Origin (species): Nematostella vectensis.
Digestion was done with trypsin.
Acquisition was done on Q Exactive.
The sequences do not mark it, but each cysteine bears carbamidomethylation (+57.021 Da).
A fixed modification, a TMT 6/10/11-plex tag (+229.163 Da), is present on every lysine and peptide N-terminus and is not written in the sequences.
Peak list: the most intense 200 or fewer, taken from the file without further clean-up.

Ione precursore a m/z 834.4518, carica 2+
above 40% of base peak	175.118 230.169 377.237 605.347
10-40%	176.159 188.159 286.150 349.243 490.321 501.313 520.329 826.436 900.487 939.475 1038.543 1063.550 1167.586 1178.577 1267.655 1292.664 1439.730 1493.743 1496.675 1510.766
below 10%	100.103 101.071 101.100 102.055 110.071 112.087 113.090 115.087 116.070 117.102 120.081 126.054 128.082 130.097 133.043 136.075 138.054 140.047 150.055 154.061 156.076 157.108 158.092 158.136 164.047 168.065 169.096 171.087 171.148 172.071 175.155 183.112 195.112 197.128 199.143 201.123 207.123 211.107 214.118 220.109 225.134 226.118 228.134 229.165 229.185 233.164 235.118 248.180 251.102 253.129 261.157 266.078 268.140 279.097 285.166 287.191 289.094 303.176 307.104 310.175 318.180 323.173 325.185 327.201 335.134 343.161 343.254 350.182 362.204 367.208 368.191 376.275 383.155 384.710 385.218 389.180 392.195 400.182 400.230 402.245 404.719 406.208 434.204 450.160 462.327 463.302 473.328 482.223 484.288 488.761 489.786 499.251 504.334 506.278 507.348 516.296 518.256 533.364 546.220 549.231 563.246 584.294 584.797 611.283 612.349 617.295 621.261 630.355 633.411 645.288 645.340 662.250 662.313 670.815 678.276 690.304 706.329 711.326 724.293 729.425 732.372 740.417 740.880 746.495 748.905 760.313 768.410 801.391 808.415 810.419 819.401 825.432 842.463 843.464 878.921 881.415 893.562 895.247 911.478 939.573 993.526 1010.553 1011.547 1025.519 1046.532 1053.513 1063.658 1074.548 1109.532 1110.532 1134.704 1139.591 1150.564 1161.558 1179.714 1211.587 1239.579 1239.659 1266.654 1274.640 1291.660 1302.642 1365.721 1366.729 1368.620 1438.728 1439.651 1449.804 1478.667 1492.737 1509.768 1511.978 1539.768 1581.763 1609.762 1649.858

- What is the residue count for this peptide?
  Its length is 12 residues.

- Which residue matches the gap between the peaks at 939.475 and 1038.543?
  Gap 99.068: valine (V), residue mass 99.068.

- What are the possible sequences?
  FIDYGNVEVVQR
Confidence in the match: 99%

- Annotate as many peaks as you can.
  101.071 imm(Q), 102.055 imm(E), 112.087 imm(R-NH3), 113.090 imm(R-NH3) iso1, 120.081 imm(F), 136.075 imm(Y), 157.108 y1-H2O, 158.092 y1-NH3, 171.148 int. VV-CO, 172.071 int. GN, 175.118 y1, 199.143 int. VV, 214.118 int. NV, 228.134 int. VQ, 230.169 tag ion, 251.102 int. DY-CO, 279.097 int. DY, 285.166 y2-H2O, 286.150 y2-NH3, 303.176 y2, 327.201 int. VVQ, 335.134 int. YGN, 343.161 int. NVE, 349.243 a1, 377.237 b1, 385.218 y3-NH3, 400.182 int. GNVE, 402.245 y3, 434.204 int. YGNV, 450.160 int. DYGN, 462.327 a2, 484.288 y4-NH3, 490.321 b2, 501.313 y4, 605.347 b3, 612.349 y5-H2O, 630.355 y5, 729.425 y6, 740.417 a4, 768.410 b4, 825.432 b5, 826.436 y7-NH3, 843.464 y7, 900.487 y8, 911.478 a6, 939.475 b6, 1010.553 a7, 1038.543 b7, 1046.532 y9-NH3, 1063.550 y9, 1139.591 a8, 1150.564 b8-NH3, 1161.558 y10-NH3, 1167.586 b8, 1178.577 y10, 1266.654 b9, 1274.640 y11-NH3, 1291.660 y11, 1365.721 b10

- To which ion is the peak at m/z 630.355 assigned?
  mz=630.355; ion=y5; description=the last 5 residues (EVVQR), charge 1+

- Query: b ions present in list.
  b1, b2, b3, b4, b5, b6, b7, b8, b9 and b10.

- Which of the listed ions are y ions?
  y1, y2, y3, y4, y5, y6, y7, y8, y9, y10 and y11.

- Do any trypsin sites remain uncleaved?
  None present.